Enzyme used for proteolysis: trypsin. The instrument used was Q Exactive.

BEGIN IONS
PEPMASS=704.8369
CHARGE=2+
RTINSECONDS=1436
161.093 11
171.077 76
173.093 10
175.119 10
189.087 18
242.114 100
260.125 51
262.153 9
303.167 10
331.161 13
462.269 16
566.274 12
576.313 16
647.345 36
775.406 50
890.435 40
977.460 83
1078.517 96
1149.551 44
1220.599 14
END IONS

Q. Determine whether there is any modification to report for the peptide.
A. None.

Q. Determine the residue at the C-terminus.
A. Arginine, i.e. R.

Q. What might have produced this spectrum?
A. STAATSDQANSLSR
ID confidence: almost certain

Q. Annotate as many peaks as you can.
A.
175.119 y1
262.153 y2
462.269 y4
576.313 y5
647.345 y6
775.406 y7
890.435 y8
977.460 y9
1078.517 y10
1149.551 y11
1220.599 y12
189.087 b2
260.125 b3
331.161 b4
566.274 y11-H2O 2+
171.077 b2-H2O
242.114 b3-H2O
161.093 a2
303.167 a4
173.093 int(TA)

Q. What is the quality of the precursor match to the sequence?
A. m/z calculated: 704.8368. Resulting error: +0.2 ppm.

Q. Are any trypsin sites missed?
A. No.

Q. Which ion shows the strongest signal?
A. What appears at m/z 242.114 is b3-H2O, namely the first 3 residues (STA), charge 1+ after loss of water.

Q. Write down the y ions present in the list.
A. y1, y2, y4, y5, y6, y7, y8, y9, y10, y11 and y12.